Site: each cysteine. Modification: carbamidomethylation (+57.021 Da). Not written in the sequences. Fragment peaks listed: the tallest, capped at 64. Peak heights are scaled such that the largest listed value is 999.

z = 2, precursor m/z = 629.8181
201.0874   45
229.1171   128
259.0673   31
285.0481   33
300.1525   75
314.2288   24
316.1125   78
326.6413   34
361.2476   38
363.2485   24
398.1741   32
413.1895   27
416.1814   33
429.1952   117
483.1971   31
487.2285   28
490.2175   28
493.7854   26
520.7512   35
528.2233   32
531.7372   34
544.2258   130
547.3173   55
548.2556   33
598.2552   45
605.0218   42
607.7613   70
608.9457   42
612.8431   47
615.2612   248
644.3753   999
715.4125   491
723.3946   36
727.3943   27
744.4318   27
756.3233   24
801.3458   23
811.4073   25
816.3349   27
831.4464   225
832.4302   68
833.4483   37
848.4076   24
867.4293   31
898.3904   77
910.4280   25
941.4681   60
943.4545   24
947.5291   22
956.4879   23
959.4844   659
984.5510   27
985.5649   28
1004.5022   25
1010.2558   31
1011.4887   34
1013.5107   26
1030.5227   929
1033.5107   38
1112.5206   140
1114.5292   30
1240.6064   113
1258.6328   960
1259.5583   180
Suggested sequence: DLAEDAPWK[+86.0368]K (prob. 85%); else DLAEDAPWKK[+86.0368] (prob. 5%)
The site of the modification is ambiguous.
Bonds covered: 8 of 9
Neutral mass: 1257.622 Da
Order not shown by the fragments: D1-L2
Marked peaks for the leading candidate:
201.0874   45 [int AE]
229.1171   128 [b2]
259.0673   31 [none]
285.0481   33 [none]
300.1525   75 [b3]
314.2288   24 [none]
316.1125   78 [int AED]
326.6413   34 [none]
361.2476   38 [y2]
363.2485   24 [none]
398.1741   32 [none]
413.1895   27 [none]
416.1814   33 [none]
429.1952   117 [b4]
483.1971   31 [none]
487.2285   28 [none]
490.2175   28 [none]
493.7854   26 [none]
520.7512   35 [none]
528.2233   32 [none]
531.7372   34 [none]
544.2258   130 [b5]
547.3173   55 [y3]
548.2556   33 [b9-17^2]
598.2552   45 [none]
605.0218   42 [none]
607.7613   70 [none]
608.9457   42 [none]
612.8431   47 [none]
615.2612   248 [b6]
644.3753   999 [y4]
715.4125   491 [y5]
723.3946   36 [none]
727.3943   27 [none]
744.4318   27 [none]
756.3233   24 [none]
801.3458   23 [none]
811.4073   25 [none]
816.3349   27 [none]
831.4464   225 [none]
832.4302   68 [none]
833.4483   37 [none]
848.4076   24 [none]
867.4293   31 [none]
898.3904   77 [b8]
910.4280   25 [none]
941.4681   60 [y7-18]
943.4545   24 [none]
947.5291   22 [none]
956.4879   23 [none]
959.4844   659 [y7]
984.5510   27 [none]
985.5649   28 [none]
1004.5022   25 [none]
1010.2558   31 [none]
1011.4887   34 [none]
1013.5107   26 [y8-17]
1030.5227   929 [y8]
1033.5107   38 [none]
1112.5206   140 [b9]
1114.5292   30 [none]
1240.6064   113 [none]
1258.6328   960 [p]
1259.5583   180 [none]

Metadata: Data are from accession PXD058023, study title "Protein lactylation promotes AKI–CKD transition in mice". The sample was obtained from Mus musculus. Sample conditions: material: kidney. Cleaved with trypsin. What were the spectra measured on? timsTOF Pro. Multiply charged fragments may be listed at their singly charged m/z, since the data were charge-deconvoluted.